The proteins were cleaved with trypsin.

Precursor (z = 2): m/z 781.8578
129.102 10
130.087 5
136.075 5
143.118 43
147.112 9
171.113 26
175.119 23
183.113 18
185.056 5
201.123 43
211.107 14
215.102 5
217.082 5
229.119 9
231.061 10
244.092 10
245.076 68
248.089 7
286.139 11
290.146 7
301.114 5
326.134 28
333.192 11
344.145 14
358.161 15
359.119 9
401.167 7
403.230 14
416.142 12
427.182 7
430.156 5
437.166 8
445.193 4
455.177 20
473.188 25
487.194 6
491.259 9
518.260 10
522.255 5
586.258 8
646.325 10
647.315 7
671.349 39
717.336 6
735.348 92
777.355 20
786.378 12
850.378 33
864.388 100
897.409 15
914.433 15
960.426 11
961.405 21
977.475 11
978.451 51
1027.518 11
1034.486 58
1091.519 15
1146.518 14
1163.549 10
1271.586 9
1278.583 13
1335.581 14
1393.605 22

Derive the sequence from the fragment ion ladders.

Precursor: m/z 781.8578; charge: 2+; neutral mass: 1561.701 Da.

Reading from the C-terminal end, the y series starts at water plus a proton (19.018):
y1 175.119: +156.101 = R
y2 290.146: +115.027 = D
y3 403.230: +113.084 = L/I
y4 518.260: +115.030 = D
y6 777.355: +259.095 = a gap consistent with C(+57.02) + V, or M + Q
y7 864.388: +87.033 = S
y8 977.475: +113.087 = L/I
y9 1034.486: +57.011 = G
Spacing between the final y ion and MH+: 528.22 = an open gap

b ladder, read from the N-terminal end, beginning with a proton (1.007):
b2 171.113: +170.106 = a gap consistent with A + V, or G + L/I
b3 286.139: +115.026 = D
b4 401.167: +115.028 = D

Between the cleavages of b 401.167 and y 1034.486, by the precursor mass: 128.06 = Q

So far the sequence reads [170.106]DDQGLS[259.095]DLDR, with masses in place of the unread parts. L is written for L/I.

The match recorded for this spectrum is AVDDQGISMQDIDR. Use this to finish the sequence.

The gap of 170.106 is AV, calculated 170.106.
The gap of 259.095 is MQ, calculated 259.099.
Peptide mass: 1561.704 Da (calculated).

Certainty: 99%
Annotated peaks: y7 at 864.388 | y9 at 1034.486 | a2 at 143.118 | b2 at 171.113 | y1 at 175.119 | y6 at 777.355 | y3 at 403.230 | internal-DDQG at 416.142 | y8 at 977.475 | b3 at 286.139 | y4 at 518.260 | internal-DDQ at 359.119 | b4 at 401.167 | y2 at 290.146 | internal-DQG at 301.114
Likely interfering peptide: EVDEIQDPM(+15.99)GTWK (2+, m/z 782.35): y1 at 147.112 | b2 at 229.119 | y2 at 333.192 | b3 at 344.145 | b4 at 473.188 | y4 at 491.259 | y6 at 735.348 | y7 at 850.378 | y9 at 1091.519 | y11 at 1335.581